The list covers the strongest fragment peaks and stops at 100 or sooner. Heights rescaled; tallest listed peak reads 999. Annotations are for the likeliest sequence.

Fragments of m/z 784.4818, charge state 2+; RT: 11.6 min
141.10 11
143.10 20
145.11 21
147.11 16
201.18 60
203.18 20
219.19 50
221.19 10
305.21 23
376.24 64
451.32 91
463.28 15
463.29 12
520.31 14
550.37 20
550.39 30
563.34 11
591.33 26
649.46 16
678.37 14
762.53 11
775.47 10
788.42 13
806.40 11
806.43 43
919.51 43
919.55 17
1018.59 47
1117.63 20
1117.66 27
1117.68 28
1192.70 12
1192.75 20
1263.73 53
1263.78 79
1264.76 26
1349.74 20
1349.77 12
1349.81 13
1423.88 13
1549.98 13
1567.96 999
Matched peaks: 376.24 b1 | 451.32 y1 | 463.28 b2 | 520.31 b3 | 550.39 y2 | 591.33 b4 | 649.46 y3 | 678.37 b5 | 762.53 y4 | 775.47 precursor-H2O^2+ | 788.42 b6-H2O | 806.43 b6 | 919.51 b7 | 1018.59 b8 | 1117.66 b9 | 1567.96 precursor
Sequences that fit:
- (itraq8)-ASGASQLVVK(itraq8), probability 99%
Modified residues: an iTRAQ 8-plex tag on the N-terminus and an iTRAQ 8-plex tag on K10
Elemental formula: C55[13C]14H122N18[15N]2O20
Calculated monoisotopic mass: 1566.9555 Da
Precursor error: -4.1 ppm
Matched intensity: 71%
Bonds covered: 9 of 9
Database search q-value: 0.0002
Precursor neutral mass: 1566.949 Da
Order not fixed by the main ion series: none

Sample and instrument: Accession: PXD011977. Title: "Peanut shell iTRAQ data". Species of origin: Arachis hypogaea. Recorded for this sample: run type: fraction series; material: shell; extract: high-pH reversed-phase peptide fraction; itraq channels: mixed treatment conditions. Proteolysis was carried out with trypsin. Spectra from TripleTOF 5600.